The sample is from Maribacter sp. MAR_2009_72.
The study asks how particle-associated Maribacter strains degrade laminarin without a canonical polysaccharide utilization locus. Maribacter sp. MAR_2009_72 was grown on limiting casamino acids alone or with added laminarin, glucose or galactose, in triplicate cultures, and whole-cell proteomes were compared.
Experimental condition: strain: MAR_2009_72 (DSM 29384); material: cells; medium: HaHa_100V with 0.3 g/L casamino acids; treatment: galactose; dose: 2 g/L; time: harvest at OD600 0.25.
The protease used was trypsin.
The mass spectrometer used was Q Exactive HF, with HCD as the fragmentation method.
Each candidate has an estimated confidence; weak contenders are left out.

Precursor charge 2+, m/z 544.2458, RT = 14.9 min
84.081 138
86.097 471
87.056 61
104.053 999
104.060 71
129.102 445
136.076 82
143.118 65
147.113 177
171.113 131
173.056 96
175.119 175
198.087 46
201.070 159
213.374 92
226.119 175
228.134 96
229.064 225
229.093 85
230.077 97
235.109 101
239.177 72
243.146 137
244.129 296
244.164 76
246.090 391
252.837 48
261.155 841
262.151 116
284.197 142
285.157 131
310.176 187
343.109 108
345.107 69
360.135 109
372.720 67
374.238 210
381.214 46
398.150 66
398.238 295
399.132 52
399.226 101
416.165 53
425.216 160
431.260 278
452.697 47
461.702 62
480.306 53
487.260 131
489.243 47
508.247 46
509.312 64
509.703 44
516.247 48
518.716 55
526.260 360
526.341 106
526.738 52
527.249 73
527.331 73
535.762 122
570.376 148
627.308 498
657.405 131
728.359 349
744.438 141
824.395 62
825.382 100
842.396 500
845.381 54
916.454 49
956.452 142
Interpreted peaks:
ion	m/z
y1 +R	175.119
y2 +S	262.151
y3 +Y	425.216
y4 +T	526.260
y5 +T	627.308
y6 +T	728.359
y7 +N	842.396
y8 +N	956.452
b2 +MN	246.090
b3 +N	360.135
y4-18	508.247
y7-18	824.395
y7-17	825.382
b2-17	229.064
b3-17	343.109
immonium N	87.056
immonium M	104.053
immonium Y	136.076
Assignment: MNNTTTYSR (0.99)
PTMs: none
Order not fixed by the main ion series: none